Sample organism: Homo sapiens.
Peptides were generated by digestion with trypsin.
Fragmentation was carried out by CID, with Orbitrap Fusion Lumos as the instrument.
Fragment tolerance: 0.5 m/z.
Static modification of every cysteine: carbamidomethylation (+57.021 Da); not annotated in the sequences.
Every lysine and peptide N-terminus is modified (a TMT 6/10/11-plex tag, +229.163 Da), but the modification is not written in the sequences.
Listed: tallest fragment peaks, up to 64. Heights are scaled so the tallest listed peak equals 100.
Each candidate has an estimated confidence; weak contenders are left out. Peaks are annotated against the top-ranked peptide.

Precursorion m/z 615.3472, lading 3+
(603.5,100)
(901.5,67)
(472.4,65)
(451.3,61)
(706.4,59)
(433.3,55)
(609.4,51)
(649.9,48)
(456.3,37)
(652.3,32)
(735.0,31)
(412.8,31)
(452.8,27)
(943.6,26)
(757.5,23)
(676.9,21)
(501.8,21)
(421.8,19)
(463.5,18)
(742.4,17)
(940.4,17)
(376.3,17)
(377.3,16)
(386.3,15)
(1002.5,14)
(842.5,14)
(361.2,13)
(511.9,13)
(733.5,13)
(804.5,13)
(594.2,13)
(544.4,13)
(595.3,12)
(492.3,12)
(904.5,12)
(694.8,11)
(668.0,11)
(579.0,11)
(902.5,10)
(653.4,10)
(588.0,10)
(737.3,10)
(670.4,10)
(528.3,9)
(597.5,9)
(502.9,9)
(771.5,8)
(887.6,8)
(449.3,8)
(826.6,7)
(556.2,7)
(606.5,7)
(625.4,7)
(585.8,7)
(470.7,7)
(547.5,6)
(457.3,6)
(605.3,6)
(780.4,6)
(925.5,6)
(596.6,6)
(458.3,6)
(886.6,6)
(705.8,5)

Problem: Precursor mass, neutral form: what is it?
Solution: 1843.020 Da = 3 × (m/z − 1.00728).

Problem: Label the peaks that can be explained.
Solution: y(3)+ +SVR 361.2, y(4)+ +M 492.3, y(5)+ +L 605.3, y(6)+ +Q 733.5, y(7)+ +A 804.5, y(8)+ +P 901.5, y(8)++ 451.3, y(9)+ +T 1002.5, y(9)++ 501.8, y(11)++ +TA 588.0, b(4)+ 670.4, b(5)+ +T 771.5, b(6)+ +A 842.5, b(7)+ +T 943.6, b(7)++ 472.4, b(11)++ 676.9, b(12)++ +M 742.4, b(7)-H2O+ 925.5, b(7)-H2O++ 463.5, b(9)-H2O++ 547.5, b(11)-H2O++ 668.0, b(14)-H2O++ 826.6, prec-H2O+++ 609.4, y(8)+ isotope 902.5

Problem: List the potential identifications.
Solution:
* VNINTATPAQLMSVR | very high, 99%

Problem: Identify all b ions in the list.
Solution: b4, b5, b6, b7, b11 and b12.

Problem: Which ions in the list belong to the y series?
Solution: y3, y4, y5, y6, y7, y8, y9 and y11.

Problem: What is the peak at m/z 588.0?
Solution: The peak at m/z 588.0 comes from y(11)++, that is, the last 11 residues (TATPAQLMSVR), charge 2+.

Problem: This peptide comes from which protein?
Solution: Endonuclease/exonuclease/phosphatase family domain-containing protein 1 (EEPD1, Q7L9B9), residues 137 to 151.